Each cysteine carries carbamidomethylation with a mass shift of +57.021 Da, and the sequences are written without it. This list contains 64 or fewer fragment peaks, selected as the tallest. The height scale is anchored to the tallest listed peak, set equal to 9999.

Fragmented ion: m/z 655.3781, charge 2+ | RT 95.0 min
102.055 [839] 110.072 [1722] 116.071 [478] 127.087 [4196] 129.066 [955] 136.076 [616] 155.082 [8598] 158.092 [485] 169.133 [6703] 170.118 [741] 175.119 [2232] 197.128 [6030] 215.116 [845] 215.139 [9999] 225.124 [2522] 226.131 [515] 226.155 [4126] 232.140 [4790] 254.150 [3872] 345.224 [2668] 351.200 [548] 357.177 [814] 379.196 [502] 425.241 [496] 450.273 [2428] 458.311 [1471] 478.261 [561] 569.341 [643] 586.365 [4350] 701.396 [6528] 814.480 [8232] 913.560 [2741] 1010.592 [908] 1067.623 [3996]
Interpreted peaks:
102.055	a1
127.087	int. GP-CO
155.082	int. GP
158.092	y1-NH3
169.133	int. PV-CO
175.119	y1
197.128	int. PV
215.116	y2-NH3
215.139	a2
225.124	b2-H2O
232.140	y2
254.150	int. GPV
345.224	y3
351.200	y6++
357.177	int. LDQ
379.196	b4-H2O
425.241	int. PVLD
458.311	y4
478.261	b5-H2O
569.341	y5-NH3
586.365	y5
701.396	y6
814.480	y7
913.560	y8
1010.592	y9
1067.623	y10
Assignment: EIGPVLDQIIGR (near certain, 99%)
Elemental formula: C58H100N16O18 | Mass error: +1.1 ppm | Explained intensity: 88% | Bonds covered: 10 of 11 | Precursor neutral mass: 1308.742 Da | Residues the ladder does not order: E1-I2

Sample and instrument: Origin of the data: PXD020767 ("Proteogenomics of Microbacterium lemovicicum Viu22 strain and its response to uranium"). organism=Microbacterium sp. LEw-1055. Conditions of this sample: strain: Viu22. Protein cleavage by trypsin. Instrument | Q Exactive HF.